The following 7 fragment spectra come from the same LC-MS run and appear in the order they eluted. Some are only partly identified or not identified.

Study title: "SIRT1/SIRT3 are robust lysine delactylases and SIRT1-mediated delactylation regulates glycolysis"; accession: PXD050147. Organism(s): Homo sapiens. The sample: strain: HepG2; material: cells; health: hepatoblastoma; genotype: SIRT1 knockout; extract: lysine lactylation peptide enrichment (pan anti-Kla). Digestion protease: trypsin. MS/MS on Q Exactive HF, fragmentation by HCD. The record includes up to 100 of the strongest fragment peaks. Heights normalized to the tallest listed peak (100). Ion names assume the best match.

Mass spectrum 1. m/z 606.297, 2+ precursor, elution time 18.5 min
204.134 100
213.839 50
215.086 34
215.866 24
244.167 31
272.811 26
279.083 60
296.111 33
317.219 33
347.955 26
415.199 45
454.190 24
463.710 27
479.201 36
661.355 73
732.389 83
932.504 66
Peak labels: 204.134 (y2+), 317.219 (y3+), 661.355 (y7+), 732.389 (y8+), 932.504 (y9+), 279.083 (b2+), 479.201 (b3+), 215.086 (b2-CH4SO+), 415.199 (b3-CH4SO+)
First choice: M[Oxidation]MK[Lactyl]AGGTEIGK selected as M+1
Confidence in the match: possible
Lower-ranked matches: MM[Oxidation]K[Lactyl]AGGTEIGK selected as M+1, unlikely
Localization is not certain.

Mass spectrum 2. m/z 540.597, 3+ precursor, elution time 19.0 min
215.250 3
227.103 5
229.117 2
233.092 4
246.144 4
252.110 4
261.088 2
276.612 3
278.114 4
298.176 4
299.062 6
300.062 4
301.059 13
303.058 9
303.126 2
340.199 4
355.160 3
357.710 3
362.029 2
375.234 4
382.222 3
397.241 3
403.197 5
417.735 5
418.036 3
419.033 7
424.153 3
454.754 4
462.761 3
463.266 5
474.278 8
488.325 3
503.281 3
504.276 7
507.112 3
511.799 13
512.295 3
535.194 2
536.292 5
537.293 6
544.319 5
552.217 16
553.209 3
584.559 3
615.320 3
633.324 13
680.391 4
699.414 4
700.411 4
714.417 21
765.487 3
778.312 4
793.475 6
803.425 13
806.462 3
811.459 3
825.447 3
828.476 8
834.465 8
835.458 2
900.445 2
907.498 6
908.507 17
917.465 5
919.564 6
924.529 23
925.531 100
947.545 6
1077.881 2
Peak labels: 375.234 (y2+), 488.325 (y3+), 714.417 (y5+), 357.710 (y5++), 252.110 (b2+), 424.153 (b4+), 552.217 (b5+), 276.612 (b5++), 778.312 (b7+), 825.447 (y6-NH3+), 535.194 (b5-NH3+)
First choice: HNGDQPEQPELK[Lactyl]R
Confidence in the match: possible
Lower-ranked matches: none close

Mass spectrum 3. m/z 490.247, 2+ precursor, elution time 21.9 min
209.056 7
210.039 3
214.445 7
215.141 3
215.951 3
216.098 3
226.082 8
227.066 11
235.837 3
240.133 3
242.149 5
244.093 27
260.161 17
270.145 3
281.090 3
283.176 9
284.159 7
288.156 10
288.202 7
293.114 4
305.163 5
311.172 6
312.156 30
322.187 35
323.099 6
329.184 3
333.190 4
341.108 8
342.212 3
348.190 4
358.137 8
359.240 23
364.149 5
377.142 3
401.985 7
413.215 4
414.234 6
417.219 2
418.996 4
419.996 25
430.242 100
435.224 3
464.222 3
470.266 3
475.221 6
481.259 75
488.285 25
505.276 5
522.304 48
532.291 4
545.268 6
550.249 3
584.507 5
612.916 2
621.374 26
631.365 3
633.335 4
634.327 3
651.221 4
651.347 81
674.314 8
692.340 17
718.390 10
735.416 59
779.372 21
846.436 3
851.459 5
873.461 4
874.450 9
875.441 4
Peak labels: 333.190 (y3+), 430.242 (y4+), 545.268 (y5+), 692.340 (y6+), 779.372 (y7+), 288.156 (b2+), 435.224 (b3+), 550.249 (b4+), 413.215 (y4-NH3+), 674.314 (y6-H2O+), 270.145 (b2-H2O+), 417.219 (b3-H2O+), 260.161 (a2+)
First choice: K[Lactyl]SFDPSAR
Confidence in the match: probable
Lower-ranked matches: none close
Molecular formula: C42H66N12O15 | Bonds covered: 5 of 7 | Species: Homo sapiens | Residues the ladder does not order: S6-R8

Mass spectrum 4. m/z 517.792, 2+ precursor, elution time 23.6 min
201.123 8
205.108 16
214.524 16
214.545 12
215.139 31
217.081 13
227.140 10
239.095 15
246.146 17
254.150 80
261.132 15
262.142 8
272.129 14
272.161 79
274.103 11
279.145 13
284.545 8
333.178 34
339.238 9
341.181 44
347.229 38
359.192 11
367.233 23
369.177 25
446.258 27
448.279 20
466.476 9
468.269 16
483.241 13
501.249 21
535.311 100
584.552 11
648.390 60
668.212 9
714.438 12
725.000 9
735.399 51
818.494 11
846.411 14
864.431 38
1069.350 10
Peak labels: 347.229 (y2+), 448.279 (y3+), 535.311 (y4+), 648.390 (y5+), 818.494 (y7+), 217.081 (b2+), 274.103 (b3+), 369.177 (b4-H2O+)
First choice: ESGLISTK[Lactyl]K
Confidence in the match: likely
Lower-ranked matches: ESGLISTKK[Lactyl], unlikely
Localization is not certain.

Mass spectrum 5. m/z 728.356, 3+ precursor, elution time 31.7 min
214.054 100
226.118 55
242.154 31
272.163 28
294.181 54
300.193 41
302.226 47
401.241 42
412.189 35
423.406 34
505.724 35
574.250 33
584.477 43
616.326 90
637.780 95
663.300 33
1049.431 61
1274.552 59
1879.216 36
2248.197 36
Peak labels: 663.300 (y6+), 1049.431 (y10+), 1274.552 (y12+), 637.780 (y12++), 300.193 (b2+), 401.241 (b3+), 616.326 (b5+), 226.118 (int(QP)), 294.181 (int(PPV))
First choice: VK[Lactyl]TSQPPVPQGEAEEDSQGK
Confidence in the match: possible
Lower-ranked matches: none close

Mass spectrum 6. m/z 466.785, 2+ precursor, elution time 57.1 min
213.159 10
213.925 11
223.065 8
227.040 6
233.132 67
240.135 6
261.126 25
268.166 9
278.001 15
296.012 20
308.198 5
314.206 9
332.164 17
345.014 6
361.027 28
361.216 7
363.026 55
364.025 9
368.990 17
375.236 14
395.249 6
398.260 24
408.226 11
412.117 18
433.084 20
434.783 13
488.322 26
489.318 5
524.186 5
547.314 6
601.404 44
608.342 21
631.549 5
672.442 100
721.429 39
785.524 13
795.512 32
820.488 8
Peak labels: 375.236 (y2+), 488.322 (y3+), 601.404 (y4+), 672.442 (y5+), 785.524 (y6+), 261.126 (b2+), 332.164 (b3+), 268.166 (b3-CH4SO+), 233.132 (a2+), 434.783 (precursor-CH4SO++), 314.206 (int(LK[Lactyl]))
First choice: M[Oxidation]LALLK[Lactyl]R
Confidence in the match: probable
Lower-ranked matches: none close
Molecular formula: C41H77N11O11S | Bonds covered: 5 of 6 | Species: Homo sapiens | Residues the ladder does not order: K6-R7

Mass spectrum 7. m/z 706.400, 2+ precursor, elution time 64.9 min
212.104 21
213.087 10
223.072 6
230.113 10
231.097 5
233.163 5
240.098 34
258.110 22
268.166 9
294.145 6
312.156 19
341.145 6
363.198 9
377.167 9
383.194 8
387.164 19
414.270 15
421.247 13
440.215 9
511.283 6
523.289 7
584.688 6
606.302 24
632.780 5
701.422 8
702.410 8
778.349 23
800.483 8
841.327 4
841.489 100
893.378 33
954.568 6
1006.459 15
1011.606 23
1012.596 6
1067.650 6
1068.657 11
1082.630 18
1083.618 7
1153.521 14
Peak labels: 841.489 (y7+), 421.247 (y7++), 954.568 (y8+), 1082.630 (y10+), 231.097 (b2+), 213.087 (b2-H2O+), 312.156 (b3-H2O+), 383.194 (b4-H2O+), 440.215 (b5-H2O+), 268.166 (int(GIP)), 511.283 (int(PNK[Lactyl]V))
First choice: ETVAGIPNK[Lactyl]VGVR
Confidence in the match: possible
Lower-ranked matches: none close